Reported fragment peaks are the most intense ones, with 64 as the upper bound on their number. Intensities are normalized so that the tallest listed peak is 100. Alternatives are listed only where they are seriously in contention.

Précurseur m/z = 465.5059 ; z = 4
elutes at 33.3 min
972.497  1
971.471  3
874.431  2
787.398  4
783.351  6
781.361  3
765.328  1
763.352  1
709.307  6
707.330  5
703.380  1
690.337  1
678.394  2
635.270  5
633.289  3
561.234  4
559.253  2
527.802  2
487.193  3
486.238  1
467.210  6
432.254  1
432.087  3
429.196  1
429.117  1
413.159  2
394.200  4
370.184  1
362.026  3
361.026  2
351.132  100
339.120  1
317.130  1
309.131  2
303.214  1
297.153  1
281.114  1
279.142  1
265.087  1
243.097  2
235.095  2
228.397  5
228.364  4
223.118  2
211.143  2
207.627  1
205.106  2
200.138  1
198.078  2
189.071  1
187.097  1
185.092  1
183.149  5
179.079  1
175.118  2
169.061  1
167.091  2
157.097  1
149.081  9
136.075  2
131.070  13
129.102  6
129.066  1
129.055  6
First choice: PLAKDLLHPSPEEEKR (fairly confident, 90%)
Modified residues: none | Elemental formula: C82H135N23O26 | Calculated mass: 1857.9949 Da | Share of listed intensity explained: 12% | Backbone bonds with an ion: 9 of 15 | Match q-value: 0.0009 | Precursor neutral mass: 1857.994 Da
Peak assignments:
y1	175.118
a2	183.149
y3-H2O^2+	207.627
b2	211.143
y2	303.214
y9^3+	370.184
y6^2+	394.200
y7-NH3^2+	429.196
y3	432.254
y8^2+	486.238
b10-H2O^2+	527.802
y5	690.337
y6	787.398
y7	874.431
y8	971.471

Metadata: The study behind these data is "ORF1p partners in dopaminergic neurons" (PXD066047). Species in the dataset: Homo sapiens and Mus musculus. Experimental condition: material: differentiated dopaminergic neurons. Digestion of the proteins employed trypsin. Fragment spectra were generated by HCD and measured on Orbitrap Exploris 480.